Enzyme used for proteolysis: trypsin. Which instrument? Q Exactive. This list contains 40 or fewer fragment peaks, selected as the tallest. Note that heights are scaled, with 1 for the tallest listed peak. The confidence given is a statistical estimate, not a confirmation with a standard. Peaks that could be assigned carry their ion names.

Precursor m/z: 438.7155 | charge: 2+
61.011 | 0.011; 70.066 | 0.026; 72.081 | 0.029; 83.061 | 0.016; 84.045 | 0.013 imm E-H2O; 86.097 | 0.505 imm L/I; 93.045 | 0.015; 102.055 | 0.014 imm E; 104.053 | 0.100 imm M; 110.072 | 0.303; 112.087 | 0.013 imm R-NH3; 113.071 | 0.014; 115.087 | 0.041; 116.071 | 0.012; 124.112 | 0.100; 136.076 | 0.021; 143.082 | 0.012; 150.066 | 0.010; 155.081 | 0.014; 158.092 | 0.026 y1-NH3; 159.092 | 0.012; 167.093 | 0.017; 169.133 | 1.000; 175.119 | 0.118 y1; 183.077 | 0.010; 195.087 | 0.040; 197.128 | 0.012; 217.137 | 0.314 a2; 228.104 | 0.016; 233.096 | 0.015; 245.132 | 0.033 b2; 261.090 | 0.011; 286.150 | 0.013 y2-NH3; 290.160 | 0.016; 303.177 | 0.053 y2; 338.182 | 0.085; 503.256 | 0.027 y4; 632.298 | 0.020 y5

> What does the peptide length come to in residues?
Residues: 7.

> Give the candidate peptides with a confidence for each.
LMEAEQR
Certainty: confident